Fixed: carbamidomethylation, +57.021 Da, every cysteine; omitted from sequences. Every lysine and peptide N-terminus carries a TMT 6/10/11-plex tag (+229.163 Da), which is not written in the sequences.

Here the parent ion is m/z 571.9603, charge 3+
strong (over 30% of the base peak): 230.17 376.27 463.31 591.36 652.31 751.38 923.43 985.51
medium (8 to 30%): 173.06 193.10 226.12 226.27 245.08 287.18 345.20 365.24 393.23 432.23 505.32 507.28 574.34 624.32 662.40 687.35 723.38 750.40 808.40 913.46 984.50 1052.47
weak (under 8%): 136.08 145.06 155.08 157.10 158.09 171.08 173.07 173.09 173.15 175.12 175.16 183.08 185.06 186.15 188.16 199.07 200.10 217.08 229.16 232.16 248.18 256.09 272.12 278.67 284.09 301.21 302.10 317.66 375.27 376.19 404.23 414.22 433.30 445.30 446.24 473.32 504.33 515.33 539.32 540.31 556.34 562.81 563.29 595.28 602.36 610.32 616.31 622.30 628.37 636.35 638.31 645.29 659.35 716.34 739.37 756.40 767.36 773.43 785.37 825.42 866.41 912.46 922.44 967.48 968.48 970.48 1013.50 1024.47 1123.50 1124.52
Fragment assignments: no assignments
Match: no confident match
Measured neutral mass: 1712.859 Da

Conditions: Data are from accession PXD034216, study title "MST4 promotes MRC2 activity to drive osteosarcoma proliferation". Species of origin: Homo sapiens. For digestion, trypsin was used. Acquired on Orbitrap Fusion with HCD.